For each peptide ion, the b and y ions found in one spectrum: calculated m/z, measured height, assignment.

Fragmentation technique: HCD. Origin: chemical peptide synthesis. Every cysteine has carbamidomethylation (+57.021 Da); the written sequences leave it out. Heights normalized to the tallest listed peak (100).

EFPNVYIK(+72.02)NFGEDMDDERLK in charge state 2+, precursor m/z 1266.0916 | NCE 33
<pre>
147.113 | 13 "y1"
260.197 | 11 "y2"
277.118 | 34 "b2"
416.298 | 26 "y3"
545.341 | 100 "y4"
660.367 | 49 "y5"
906.435 | 51 "y7"
1021.462 | 35 "y8"
1201.570 | 39 "y19²⁺"
1207.526 | 79 "y10"
1354.594 | 61 "y11"
1468.637 | 83 "y12"
1668.753 | 73 "y13"
1781.837 | 40 "y14"
1944.901 | 53 "y15"
</pre>

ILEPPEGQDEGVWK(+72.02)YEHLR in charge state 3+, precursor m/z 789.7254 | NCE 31
<pre>
175.119 | 76 "y1"
227.175 | 51 "b2"
288.203 | 14 "y2"
356.218 | 20 "b3"
359.188 | 31 "y5²⁺"
425.262 | 8 "y3"
459.246 | 6 "y6²⁺"
552.285 | 12 "y7²⁺"
554.305 | 24 "y4"
630.330 | 4 "y9²⁺"
717.368 | 42 "y5"
816.394 | 12 "y12²⁺"
844.905 | 4 "y13²⁺"
864.446 | 2 "b8"
907.436 | 5 "b15²⁺"
917.484 | 14 "y6"
957.953 | 32 "y15²⁺"
1006.479 | 100 "y16²⁺"
1103.563 | 26 "y7"
1108.516 | 44 "b10"
1165.537 | 1 "b11"
1259.653 | 1 "y9"
1264.606 | 4 "b12"
1388.696 | 9 "y10"
</pre>

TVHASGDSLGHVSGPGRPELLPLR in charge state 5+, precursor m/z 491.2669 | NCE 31
<pre>
169.595 | 2 "b3²⁺"
175.119 | 54 "y1"
193.132 | 21 "y3²⁺"
201.123 | 25 "b2"
248.629 | 2 "b5²⁺"
249.674 | 4 "y4²⁺"
288.203 | 12 "y2"
334.654 | 12 "b7²⁺"
338.182 | 21 "b3"
383.236 | 8 "y10³⁺"
385.256 | 88 "y3"
402.244 | 3 "y11³⁺"
409.219 | 9 "b4"
419.263 | 9 "y7²⁺"
434.712 | 2 "b9²⁺"
496.251 | 9 "b5"
498.340 | 6 "y4"
509.963 | 11 "y14³⁺"
525.825 | 10 "y9²⁺"
528.970 | 45 "y15³⁺"
531.752 | 8 "b11²⁺"
566.665 | 25 "y16³⁺"
574.351 | 20 "y10²⁺"
581.286 | 4 "b12²⁺"
595.676 | 40 "y17³⁺"
602.862 | 18 "y11²⁺"
614.634 | 6 "b19³⁺"
624.802 | 4 "b13²⁺"
634.018 | 14 "y18³⁺"
646.378 | 100 "y12²⁺"
652.329 | 43 "b20³⁺"
653.025 | 15 "y19³⁺"
653.313 | 43 "b14²⁺"
668.300 | 22 "b7"
682.036 | 8 "y20³⁺"
695.912 | 48 "y13²⁺"
722.375 | 14 "b22³⁺"
755.332 | 11 "b8"
764.441 | 7 "y14²⁺"
792.952 | 6 "y15²⁺"
808.400 | 1 "b17²⁺"
837.519 | 9 "y7"
925.437 | 2 "b10"
</pre>

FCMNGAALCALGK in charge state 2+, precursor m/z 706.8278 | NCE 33
<pre>
147.113 | 27 "y1"
204.134 | 39 "y2"
308.106 | 100 "b2"
317.218 | 26 "y3"
388.255 | 22 "y4"
548.286 | 39 "y5"
661.370 | 29 "y6"
732.407 | 30 "y7"
803.444 | 13 "y8"
860.466 | 47 "y9"
974.509 | 45 "y10"
1105.549 | 65 "y11"
1265.580 | 6 "y12"
</pre>

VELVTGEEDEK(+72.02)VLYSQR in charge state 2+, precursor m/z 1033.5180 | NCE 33
<pre>
175.119 | 17 "y1"
229.118 | 100 "b2"
303.178 | 7 "y2"
342.202 | 69 "b3"
390.210 | 34 "y3"
542.318 | 4 "b5"
553.273 | 35 "y4"
666.357 | 47 "y5"
765.425 | 17 "y6"
965.541 | 17 "y7"
1094.584 | 21 "y8"
1209.611 | 20 "y9"
1338.654 | 24 "y10"
1467.696 | 10 "y11"
1524.718 | 49 "y12"
1625.765 | 65 "y13"
1724.834 | 10 "y14"
</pre>

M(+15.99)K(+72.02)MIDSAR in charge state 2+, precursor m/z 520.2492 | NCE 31
<pre>
175.119 | 25 "y1"
246.156 | 6 "y2"
333.188 | 32 "y3"
346.673 | 1 "y6²⁺"
348.159 | 36 "b2"
354.159 | 1 "b5²⁺"
397.675 | 1 "b6²⁺"
446.731 | 7 "y7²⁺"
448.215 | 38 "y4"
479.199 | 20 "b3"
561.299 | 85 "y5"
592.283 | 4 "b4"
692.340 | 100 "y6"
707.310 | 2 "b5"
794.342 | 2 "b6"
865.379 | 1 "b7"
892.456 | 16 "y7"
</pre>

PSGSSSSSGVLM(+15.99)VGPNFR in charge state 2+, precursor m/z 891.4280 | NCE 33
<pre>
175.119 | 20 "y1"
185.092 | 24 "b2"
242.114 | 17 "b3"
322.187 | 9 "y2"
329.146 | 21 "b4"
416.178 | 7 "b5"
503.210 | 7 "b6"
533.283 | 26 "y4"
590.242 | 2 "b7"
590.305 | 100 "y5"
689.373 | 45 "y6"
734.295 | 4 "b9"
833.364 | 12 "b10"
836.408 | 29 "y7"
946.448 | 7 "b11"
949.492 | 41 "y8"
1048.561 | 10 "y9"
1093.483 | 4 "b12"
1105.582 | 32 "y10"
1192.614 | 29 "y11"
1279.646 | 25 "y12"
1366.678 | 23 "y13"
1453.710 | 20 "y14"
1540.742 | 6 "y15"
1597.764 | 14 "y16"
1684.796 | 10 "y17"
</pre>

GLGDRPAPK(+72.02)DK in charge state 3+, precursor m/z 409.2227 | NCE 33
<pre>
147.113 | 21 "y1"
171.113 | 12 "b2"
262.140 | 21 "y2"
280.158 | 1 "y4²⁺"
364.203 | 3 "y6²⁺"
442.253 | 21 "y7²⁺"
462.256 | 9 "y3"
499.262 | 1 "b5"
499.767 | 3 "y8²⁺"
528.278 | 100 "y9²⁺"
559.309 | 32 "y4"
630.346 | 3 "y5"
667.352 | 1 "b7"
727.398 | 14 "y6"
</pre>

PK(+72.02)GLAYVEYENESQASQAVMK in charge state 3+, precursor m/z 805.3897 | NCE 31
<pre>
147.113 | 100 "y1"
278.153 | 26 "y2"
298.176 | 46 "b2"
355.198 | 21 "b3"
377.222 | 12 "y3"
401.229 | 12 "b7²⁺"
448.259 | 15 "y4"
465.750 | 7 "b8²⁺"
539.319 | 4 "b5"
547.282 | 31 "b9²⁺"
663.349 | 12 "y6"
702.382 | 24 "b6"
733.346 | 39 "b12²⁺"
734.387 | 48 "y7"
801.451 | 25 "b7"
807.359 | 20 "y14²⁺"
862.445 | 35 "y8"
876.410 | 8 "b15²⁺"
930.493 | 45 "b8"
938.425 | 10 "y16²⁺"
949.477 | 22 "y9"
1030.486 | 13 "y18²⁺"
1078.520 | 2 "y10"
1093.556 | 11 "b9"
1321.605 | 4 "y12"
1465.685 | 6 "b12"
</pre>

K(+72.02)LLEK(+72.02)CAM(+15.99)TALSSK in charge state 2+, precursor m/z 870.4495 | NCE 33
<pre>
147.113 | 22 "y1"
234.145 | 27 "y2"
314.207 | 100 "b2"
321.177 | 61 "y3"
427.292 | 92 "b3"
434.261 | 32 "y4"
505.298 | 26 "y5"
556.334 | 21 "b4"
606.346 | 29 "y6"
753.381 | 14 "y7"
756.450 | 7 "b5"
824.418 | 18 "y8"
1306.638 | 25 "b10"
1419.722 | 29 "b11"
1426.692 | 10 "y12"
</pre>

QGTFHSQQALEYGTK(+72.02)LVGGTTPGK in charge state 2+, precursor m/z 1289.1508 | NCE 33
<pre>
147.113 | 9 "y1"
204.134 | 22 "y2"
301.187 | 100 "y3"
402.235 | 11 "y4"
560.304 | 9 "y6"
617.325 | 23 "y7"
658.294 | 6 "b6"
716.394 | 8 "y8"
786.353 | 9 "b7"
829.478 | 8 "y9"
1098.533 | 6 "b10"
</pre>

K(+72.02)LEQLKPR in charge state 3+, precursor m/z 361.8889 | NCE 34
<pre>
136.589 | 1 "y2²⁺"
175.119 | 50 "y1"
257.179 | 2 "y4²⁺"
272.172 | 100 "y2"
314.207 | 15 "b2"
321.208 | 3 "y5²⁺"
385.730 | 7 "y6²⁺"
400.267 | 35 "y3"
442.272 | 8 "y7²⁺"
443.250 | 12 "b3"
513.351 | 44 "y4"
571.309 | 2 "b4"
641.409 | 37 "y5"
770.452 | 17 "y6"
883.536 | 1 "y7"
</pre>